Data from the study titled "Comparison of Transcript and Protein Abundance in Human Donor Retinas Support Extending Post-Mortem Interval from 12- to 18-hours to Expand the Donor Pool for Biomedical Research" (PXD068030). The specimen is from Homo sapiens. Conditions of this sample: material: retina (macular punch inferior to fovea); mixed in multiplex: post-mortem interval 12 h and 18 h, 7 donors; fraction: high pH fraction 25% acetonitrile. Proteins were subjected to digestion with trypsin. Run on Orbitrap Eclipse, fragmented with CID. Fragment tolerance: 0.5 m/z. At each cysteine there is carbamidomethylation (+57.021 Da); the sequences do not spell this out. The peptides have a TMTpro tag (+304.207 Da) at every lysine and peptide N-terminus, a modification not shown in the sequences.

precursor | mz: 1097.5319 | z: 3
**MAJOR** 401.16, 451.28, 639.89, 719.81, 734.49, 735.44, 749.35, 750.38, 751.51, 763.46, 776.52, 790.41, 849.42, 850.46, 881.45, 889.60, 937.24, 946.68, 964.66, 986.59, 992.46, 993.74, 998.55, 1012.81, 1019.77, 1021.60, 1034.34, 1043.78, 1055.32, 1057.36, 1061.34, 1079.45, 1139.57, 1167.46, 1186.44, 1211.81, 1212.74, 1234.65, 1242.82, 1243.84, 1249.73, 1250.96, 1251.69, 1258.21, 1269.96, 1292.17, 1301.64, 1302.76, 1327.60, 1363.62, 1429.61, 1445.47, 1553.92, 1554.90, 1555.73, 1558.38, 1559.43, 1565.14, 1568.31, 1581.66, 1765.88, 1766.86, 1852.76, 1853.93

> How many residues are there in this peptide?
A total of 26 residues.

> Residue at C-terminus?
It is arginine (R).

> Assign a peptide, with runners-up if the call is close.
EAAVDFSNYHSPSSMEESEIIFDLLR [confident, 99%]

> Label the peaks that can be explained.
401.16 y3 | 719.81 b10++ | 763.46 b11++ | 776.52 y6 | 790.41 b5 | 889.60 y7 | 964.66 b15++ | 986.59 y17-H2O++ | 1234.65 y10 | 1250.96 y21++ | 1258.21 b20++ | 1301.64 b9 | 1302.76 b9 iso1 | 1363.62 y11 | 1429.61 y25++ | 1581.66 y13 | 1765.88 y15 | 1766.86 y15 iso1 | 1852.76 y16 | 1853.93 y16 iso1

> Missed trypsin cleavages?
There are none.